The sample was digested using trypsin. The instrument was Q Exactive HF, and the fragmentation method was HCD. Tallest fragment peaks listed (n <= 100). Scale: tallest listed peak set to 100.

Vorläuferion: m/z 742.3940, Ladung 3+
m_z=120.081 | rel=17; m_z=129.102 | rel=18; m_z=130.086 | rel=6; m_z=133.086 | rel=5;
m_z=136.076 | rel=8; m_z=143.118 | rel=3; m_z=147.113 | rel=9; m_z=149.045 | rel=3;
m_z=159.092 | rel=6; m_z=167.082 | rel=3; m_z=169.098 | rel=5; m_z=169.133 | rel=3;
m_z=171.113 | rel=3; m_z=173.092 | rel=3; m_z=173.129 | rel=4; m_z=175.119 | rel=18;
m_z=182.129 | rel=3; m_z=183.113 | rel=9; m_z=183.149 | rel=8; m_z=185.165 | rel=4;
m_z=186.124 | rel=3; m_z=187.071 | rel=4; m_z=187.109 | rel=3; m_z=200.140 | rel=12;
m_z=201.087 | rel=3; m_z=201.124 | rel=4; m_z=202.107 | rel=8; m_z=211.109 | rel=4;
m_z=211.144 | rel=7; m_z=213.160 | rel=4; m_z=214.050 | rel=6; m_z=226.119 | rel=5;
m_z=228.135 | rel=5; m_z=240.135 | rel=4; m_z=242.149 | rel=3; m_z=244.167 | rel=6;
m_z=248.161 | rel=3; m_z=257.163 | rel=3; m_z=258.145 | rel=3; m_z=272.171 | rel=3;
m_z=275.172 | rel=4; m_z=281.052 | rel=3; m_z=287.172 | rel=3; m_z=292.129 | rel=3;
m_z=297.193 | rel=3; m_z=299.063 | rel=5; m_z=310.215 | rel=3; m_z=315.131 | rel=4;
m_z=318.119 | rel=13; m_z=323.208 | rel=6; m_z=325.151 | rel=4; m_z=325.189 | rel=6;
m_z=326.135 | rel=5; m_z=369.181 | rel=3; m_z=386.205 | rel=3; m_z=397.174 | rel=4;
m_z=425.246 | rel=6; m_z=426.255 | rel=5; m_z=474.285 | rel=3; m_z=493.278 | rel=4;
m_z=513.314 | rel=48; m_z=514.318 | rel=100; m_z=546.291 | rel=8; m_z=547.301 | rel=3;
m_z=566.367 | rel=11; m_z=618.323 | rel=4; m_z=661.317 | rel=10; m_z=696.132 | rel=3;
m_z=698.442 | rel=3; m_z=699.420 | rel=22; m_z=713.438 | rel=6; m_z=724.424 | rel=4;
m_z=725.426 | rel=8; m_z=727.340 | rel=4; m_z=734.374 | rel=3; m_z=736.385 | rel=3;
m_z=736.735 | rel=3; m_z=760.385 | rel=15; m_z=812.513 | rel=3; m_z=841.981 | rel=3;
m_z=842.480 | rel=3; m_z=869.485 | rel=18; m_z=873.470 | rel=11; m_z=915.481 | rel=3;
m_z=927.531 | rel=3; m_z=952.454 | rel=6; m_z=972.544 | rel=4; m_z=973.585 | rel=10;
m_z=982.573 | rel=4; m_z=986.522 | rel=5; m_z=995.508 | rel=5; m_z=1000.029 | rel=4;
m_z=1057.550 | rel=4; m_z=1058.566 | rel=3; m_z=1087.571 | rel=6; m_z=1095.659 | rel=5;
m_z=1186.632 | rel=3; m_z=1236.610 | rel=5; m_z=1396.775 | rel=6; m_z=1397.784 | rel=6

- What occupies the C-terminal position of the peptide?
  Lysine (K).

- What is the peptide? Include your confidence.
  QVDAETGKPLVDVIVDAAEQK 99%

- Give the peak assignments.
  y1-H2O 129.10
y1-NH3 130.09
y1 147.11
a2 200.14
b2-NH3 211.11
b2 228.14
y2-H2O 257.16
y2-NH3 258.15
y2 275.17
b3-H2O 325.15
b3-NH3 326.14
y3-H2O 386.21
b4-NH3 397.17
y5 546.29
b12-H2O²⁺ 618.32
y6 661.32
prec-H2O³⁺ 736.39
y7 760.39
y16²⁺ 841.98
y16²⁺ 13C 842.48
y8 873.47
y9 972.54
y10 1087.57
y11 1186.63
b12-NH3 1236.61
y13 1396.78
y13 13C 1397.78

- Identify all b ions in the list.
  b2.

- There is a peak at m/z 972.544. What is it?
  That peak, m/z 972.544, is y9: the last 9 residues (VIVDAAEQK), charge 1+.

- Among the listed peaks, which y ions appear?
  y1, y2, y5, y6, y7, y8, y9, y10, y11, y13 and y16.

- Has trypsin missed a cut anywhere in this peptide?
  Zero missed sites.